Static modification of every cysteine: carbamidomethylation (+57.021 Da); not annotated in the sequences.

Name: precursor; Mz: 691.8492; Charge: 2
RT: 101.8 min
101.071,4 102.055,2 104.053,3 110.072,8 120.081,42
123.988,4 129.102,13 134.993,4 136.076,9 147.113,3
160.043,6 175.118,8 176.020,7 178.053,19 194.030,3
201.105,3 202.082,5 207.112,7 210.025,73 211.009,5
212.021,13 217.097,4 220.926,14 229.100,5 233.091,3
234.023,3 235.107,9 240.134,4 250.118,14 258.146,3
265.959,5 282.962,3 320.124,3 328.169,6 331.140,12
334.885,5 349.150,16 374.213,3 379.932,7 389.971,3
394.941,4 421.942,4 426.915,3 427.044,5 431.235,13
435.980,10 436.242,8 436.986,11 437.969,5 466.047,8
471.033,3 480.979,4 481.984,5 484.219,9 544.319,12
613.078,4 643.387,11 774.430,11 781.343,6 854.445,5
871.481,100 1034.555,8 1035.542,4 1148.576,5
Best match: FSNYPMVLGAQR
How sure: 99%
Chemical formula: C62H95N17O17S; Monoisotopic mass: 1381.6813 Da; Precursor mass error: +1.9 ppm; Cleavages seen: 9 of 11; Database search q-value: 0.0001; Protein: E3 ubiquitin-protein ligase TRIM21 (Trim21, Q62191); Neutral mass: 1381.684 Da; Order taken from the database: F1-S2, A10-Q11
Ions assigned: y1 175.118; y3 374.213; y4 431.235; y5 544.319; y6 643.387; y7 774.430; y8 871.481; y8^2+ 436.242; y10 1148.576; b2 235.107; b3 349.150; y8-NH3 854.445; b2-H2O 217.097; b3-H2O 331.140; a2 207.112; internal-PM-CO 201.105; internal-SN 202.082; internal-PM 229.100; internal-PMV 328.169; immonium Q 101.071; immonium M 104.053; immonium F 120.081; immonium Y 136.076

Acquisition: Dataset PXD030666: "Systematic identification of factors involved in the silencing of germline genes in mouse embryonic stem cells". Sample: Mus musculus. The protein sample was treated with trypsin for digestion. Run on Q Exactive Plus.